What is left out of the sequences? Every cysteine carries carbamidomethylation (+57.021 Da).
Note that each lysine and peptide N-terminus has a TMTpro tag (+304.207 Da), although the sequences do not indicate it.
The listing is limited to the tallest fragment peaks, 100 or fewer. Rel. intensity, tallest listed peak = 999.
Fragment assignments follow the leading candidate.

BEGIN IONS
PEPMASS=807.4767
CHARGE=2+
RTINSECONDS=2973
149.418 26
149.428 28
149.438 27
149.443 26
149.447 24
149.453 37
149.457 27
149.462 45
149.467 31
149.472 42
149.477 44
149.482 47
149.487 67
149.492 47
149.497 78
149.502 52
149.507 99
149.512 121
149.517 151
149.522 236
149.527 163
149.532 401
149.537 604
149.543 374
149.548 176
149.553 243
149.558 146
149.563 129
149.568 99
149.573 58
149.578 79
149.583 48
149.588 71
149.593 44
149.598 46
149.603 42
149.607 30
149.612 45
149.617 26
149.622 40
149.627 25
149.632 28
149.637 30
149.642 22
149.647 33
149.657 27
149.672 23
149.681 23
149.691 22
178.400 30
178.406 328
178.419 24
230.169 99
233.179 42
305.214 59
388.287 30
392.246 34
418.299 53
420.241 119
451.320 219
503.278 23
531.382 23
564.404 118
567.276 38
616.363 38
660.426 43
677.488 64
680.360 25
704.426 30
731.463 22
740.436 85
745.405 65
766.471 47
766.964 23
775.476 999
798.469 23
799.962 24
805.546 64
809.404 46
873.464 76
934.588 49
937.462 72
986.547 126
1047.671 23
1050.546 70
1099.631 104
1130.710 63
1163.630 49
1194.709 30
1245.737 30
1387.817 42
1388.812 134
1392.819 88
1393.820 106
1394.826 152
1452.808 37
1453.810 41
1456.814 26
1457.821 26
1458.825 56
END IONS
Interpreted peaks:
* 451.320 = y1 +K
* 564.404 = y2 +L
* 677.488 = y3 +L
* 805.546 = y4 +Q
* 934.588 = y5 +E
* 1047.671 = y6 +L
* 1194.709 = y7 +M[Oxidation]
* 420.241 = b1 +D
* 567.276 = b2 +M[Oxidation]
* 680.360 = b3 +L
* 809.404 = b4 +E
* 937.462 = b5 +Q
* 1050.546 = b6 +L
* 1163.630 = b7 +L
* 1130.710 = y7-CH4SO
* 503.278 = b2-CH4SO
* 616.363 = b3-CH4SO
* 745.405 = b4-CH4SO
* 873.464 = b5-CH4SO
* 986.547 = b6-CH4SO
* 1099.631 = b7-CH4SO
* 392.246 = a1
* 775.476 = parent-CH4SO++
* 798.469 = parent-H2O++
* 305.214 = whole tag
Call: DM[Oxidation]LEQLLK, probability 90%
Modified residues: oxidation on M2
Chemical formula: C59[13C]14H126N12[15N]4O21S
Theoretical neutral mass: 1612.9355 Da
Explained intensity: 30%
Bond coverage: 7 of 7
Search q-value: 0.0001
Residues the ladder does not order: none

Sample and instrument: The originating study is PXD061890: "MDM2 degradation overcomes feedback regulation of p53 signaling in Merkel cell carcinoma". Taxonomy: Homo sapiens. enzyme=trypsin. Instrument: Orbitrap Fusion Lumos (fragmentation by HCD).